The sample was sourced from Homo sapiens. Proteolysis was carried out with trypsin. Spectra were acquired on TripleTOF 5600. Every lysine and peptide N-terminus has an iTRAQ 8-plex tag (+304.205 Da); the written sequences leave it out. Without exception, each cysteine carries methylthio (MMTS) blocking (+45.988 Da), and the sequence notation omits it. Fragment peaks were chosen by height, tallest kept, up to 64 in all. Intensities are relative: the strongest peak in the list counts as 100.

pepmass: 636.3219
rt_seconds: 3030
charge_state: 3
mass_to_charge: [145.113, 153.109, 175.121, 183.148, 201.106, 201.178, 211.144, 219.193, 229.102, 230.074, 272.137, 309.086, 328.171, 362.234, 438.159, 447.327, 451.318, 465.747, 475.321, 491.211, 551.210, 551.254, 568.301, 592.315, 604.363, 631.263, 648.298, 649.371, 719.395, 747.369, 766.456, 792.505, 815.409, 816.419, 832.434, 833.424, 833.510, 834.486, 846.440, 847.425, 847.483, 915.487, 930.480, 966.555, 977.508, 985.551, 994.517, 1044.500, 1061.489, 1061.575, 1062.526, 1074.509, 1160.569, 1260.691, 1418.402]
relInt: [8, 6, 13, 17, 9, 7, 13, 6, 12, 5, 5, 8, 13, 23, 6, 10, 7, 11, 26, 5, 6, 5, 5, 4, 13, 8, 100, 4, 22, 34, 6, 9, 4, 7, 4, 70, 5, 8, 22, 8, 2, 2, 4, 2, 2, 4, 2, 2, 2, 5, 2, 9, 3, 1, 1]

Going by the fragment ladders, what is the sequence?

The uncharged mass of the precursor at m/z 636.3219 (3+) is 1905.944 Da.

y ions, from the C-terminus, starting at water plus a proton (19.018):
y1 175.121: +156.103 = R
y3 438.159: +263.038 = a mass that would fit C(+45.99) + N
y5 648.298: +210.139 = a mass that would fit L/I + P
y6 747.369: +99.071 = V
y7 846.440: +99.071 = V
Beyond the last y ion, up to the whole peptide (MH+): 1060.51 = a gap, left open

b series, read from the N-terminus, beginning at a proton (1.007):
b1 362.234: +361.227 = G with the terminal +304.21
b2 475.321: +113.087 = L/I
b3 604.363: +129.042 = E
b4 719.395: +115.032 = D
b5 833.424: +114.029 = N
b6 930.480: +97.056 = P

From b 930.480, y 846.440 and the neutral mass: 131.04 = M

These singly charged ions give only part of the sequence: GLEDNPMVV[210.139][263.038]R. Leu and Ile weigh the same, so both are written L.

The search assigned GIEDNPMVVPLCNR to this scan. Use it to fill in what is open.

PL accounts for the 210.139 gap (calc. 210.137).
C(+45.99)N accounts for the 263.038 gap (calc. 263.040).
Calculated mass 1905.942 Da; observed 1905.944 Da.

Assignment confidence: confident, 99%
Ion assignments:
mz,ion
175.121,y1
438.159,y3
648.298,y5
747.369,y6
846.440,y7
1074.509,y9
362.234,b1
475.321,b2
604.363,b3
719.395,b4
833.424,b5
930.480,b6
272.137,y2-NH3
631.263,y5-NH3
815.409,b5-H2O
816.419,b5-NH3
1044.500,b7-NH3
447.327,a2
183.148,PL-CO internal
201.106,PM-CO internal
211.144,PL internal
229.102,PM internal
328.171,PMV internal